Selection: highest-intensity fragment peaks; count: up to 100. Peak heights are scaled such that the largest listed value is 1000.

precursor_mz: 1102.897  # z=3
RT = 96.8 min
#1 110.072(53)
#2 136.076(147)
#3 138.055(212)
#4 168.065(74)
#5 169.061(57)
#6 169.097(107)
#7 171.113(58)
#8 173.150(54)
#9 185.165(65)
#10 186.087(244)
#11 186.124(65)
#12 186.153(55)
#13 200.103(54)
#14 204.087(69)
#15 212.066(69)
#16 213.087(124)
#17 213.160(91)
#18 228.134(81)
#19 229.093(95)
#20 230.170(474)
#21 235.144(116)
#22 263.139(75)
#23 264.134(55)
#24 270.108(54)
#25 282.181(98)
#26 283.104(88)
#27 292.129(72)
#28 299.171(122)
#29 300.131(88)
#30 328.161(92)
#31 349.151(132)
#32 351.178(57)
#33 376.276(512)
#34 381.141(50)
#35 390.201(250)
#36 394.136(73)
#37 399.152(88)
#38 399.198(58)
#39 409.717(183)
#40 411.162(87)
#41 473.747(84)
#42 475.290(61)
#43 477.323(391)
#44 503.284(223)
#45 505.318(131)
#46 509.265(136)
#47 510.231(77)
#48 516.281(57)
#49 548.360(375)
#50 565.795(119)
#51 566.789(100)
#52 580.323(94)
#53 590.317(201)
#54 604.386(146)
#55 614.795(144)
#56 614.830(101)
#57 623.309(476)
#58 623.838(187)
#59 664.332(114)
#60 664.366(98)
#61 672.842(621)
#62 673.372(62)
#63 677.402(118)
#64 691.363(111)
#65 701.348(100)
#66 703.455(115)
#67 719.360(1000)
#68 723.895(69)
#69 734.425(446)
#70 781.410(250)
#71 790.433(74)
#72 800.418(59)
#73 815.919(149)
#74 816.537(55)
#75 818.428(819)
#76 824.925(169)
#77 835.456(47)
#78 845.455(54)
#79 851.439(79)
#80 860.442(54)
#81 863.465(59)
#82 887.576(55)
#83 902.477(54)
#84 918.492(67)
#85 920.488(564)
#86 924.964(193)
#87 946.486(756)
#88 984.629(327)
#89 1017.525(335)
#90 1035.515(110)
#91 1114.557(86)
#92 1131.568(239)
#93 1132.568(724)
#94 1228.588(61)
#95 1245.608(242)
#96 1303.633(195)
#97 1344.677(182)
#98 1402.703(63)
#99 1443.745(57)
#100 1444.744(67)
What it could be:
* [+229.1629]-C[+57.0215]ISEVQANNVVLGQYVGNPDGEGEATK[+229.1629]	very high, 99%
Mods: a TMT 6/10/11-plex tag on the N-terminus, carbamidomethylation on C1 and a TMT 6/10/11-plex tag on K27
Chemical formula: C135[13C]8H230N36[15N]2O49S
Calculated monoisotopic mass: 3305.6604 Da
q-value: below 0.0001
Species: Homo sapiens
Order taken from the database: L12-Y15, G17-N18
Peak identities:
136.076	Y immonium
171.113	int(LG)
185.165	int(VL-28)
186.087	int(AN)
200.103	int(QA)
213.087	int(PD)
213.160	int(VL)
228.134	int(VQ)
229.093	int(NN)
230.170	tag ion
235.144	int(YV-28)
263.139	int(YV)
264.134	int(QY-28)
270.108	int(PDG)
292.129	int(QY)
299.171	int(VQA)
300.131	int(ANN)
328.161	int(NNV)
349.151	int(GQY)
376.276	y1
390.201	b1
399.152	int(PDGE)
399.198	int(ANNV)
475.290	a2
477.323	y2
503.284	b2
548.360	y3
566.789	y9^2
590.317	b3
677.402	y4
691.363	a4
701.348	b4-18
719.360	b4
734.425	y5
790.433	a5
800.418	b5-18
818.428	b5
845.455	y6-18
863.465	y6
902.477	y7-18
918.492	a6
920.488	y7
946.486	b6
1017.525	b7
1035.515	y8
1131.568	b8
1132.568	y9
1228.588	b9-17
1245.608	b9
1303.633	y11
1344.677	b10
1402.703	y12
1443.745	b11
1444.744	b11+i

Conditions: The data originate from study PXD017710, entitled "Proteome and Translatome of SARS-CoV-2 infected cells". Organism of origin: Homo sapiens. Sample conditions: run type: fraction series; material: cells; fraction: 4. Proteins were digested with trypsin. Setup: Q Exactive HF, HCD.